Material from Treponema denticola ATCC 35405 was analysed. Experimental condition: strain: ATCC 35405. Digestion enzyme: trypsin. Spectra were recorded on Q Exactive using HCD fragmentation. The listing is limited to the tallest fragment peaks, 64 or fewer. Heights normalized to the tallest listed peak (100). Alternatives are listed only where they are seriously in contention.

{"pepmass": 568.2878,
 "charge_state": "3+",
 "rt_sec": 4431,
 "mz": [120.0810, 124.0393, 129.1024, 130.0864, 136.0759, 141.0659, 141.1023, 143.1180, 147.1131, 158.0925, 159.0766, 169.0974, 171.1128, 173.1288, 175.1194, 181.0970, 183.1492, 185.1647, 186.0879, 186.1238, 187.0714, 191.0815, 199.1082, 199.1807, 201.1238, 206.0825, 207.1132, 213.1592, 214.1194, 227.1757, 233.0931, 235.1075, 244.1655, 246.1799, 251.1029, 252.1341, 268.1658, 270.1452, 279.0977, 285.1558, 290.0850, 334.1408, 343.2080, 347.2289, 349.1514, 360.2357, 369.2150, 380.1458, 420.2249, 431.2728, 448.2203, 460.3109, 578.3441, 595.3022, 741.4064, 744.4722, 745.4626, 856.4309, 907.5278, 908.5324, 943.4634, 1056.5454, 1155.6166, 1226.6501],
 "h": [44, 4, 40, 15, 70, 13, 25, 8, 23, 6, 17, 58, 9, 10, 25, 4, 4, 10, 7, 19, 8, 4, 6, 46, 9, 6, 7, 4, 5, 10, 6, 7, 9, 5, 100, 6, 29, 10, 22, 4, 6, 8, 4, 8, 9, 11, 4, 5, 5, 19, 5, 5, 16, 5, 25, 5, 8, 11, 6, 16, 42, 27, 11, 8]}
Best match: DYTPAVISDYFAGKR, probability 0.99
Formula: C78H115N19O24
Precursor mass error: +3.1 ppm
Share of listed intensity explained: 67%
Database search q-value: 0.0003
Residues the ladder does not order: D1-Y2, G13-K14
Marked peaks:
120.0810 imm(F)
136.0759 imm(Y)
141.1023 int(PA-CO)
143.1180 int(AV-CO)
158.0925 y1-NH3
169.0974 int(PA)
171.1128 int(AV)
173.1288 int(IS-CO)
175.1194 y1
181.0970 int(TP-H2O)
185.1647 int(VI-CO)
186.1238 int(GK)
199.1082 int(TP)
201.1238 int(IS)
213.1592 int(VI)
251.1029 a2
252.1341 int(TPA-H2O)
268.1658 int(PAV)
270.1452 int(TPA)
279.0977 b2
343.2080 y3-NH3
360.2357 y3
369.2150 int(TPAV)
380.1458 b3
431.2728 y4
578.3441 y5
741.4064 y6
856.4309 y7
943.4634 y8
1056.5454 y9
1155.6166 y10
1226.6501 y11